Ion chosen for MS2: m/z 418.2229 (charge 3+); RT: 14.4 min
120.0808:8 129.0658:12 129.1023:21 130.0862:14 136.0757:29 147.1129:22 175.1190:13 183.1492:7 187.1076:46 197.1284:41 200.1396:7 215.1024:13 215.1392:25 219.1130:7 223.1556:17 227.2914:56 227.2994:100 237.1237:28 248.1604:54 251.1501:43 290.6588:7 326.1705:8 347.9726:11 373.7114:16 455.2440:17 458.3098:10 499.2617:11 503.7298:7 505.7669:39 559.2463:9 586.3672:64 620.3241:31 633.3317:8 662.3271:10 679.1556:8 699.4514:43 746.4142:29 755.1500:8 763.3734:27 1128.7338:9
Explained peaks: 248.1604 y2, 505.7669 y8^2+, 620.3241 b5, 746.4142 y6, 136.0757 imm. Y, 215.1392 a2, 147.1129 y1, 129.1023 y1-H2O, 455.2440 y7^2+, 373.7114 y6^2+, 130.0862 y1-NH3, 499.2617 int INRD, 326.1705 b3-H2O, 633.3317 y5
Assignment: EITYINRDTK - 99%
Formula: C54H89N15O19; Precursor error: +0.8 ppm; Share of listed intensity explained: 35%; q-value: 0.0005; From protein: Secreted frizzled-related protein 2 (SFRP2, Q96HF1); Taxon: Homo sapiens; Precursor neutral mass: 1251.647 Da; Order taken from the database: E1-I2, N6-D8

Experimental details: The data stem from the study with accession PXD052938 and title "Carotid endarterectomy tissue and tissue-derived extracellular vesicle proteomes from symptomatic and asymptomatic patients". The sample was taken from Homo sapiens. Tissue was pulverised and extracted in RIPA buffer. EVs were isolated by collagenase digestion, size exclusion chromatography and density gradient ultracentrifugation. Digestion used the PreOmics iST kit (Lys-C/trypsin). Label-free LC-MS/MS was run on an Orbitrap Exploris 480. The peptides result from digestion with trypsin. Acquisition: HCD on Orbitrap Exploris 480.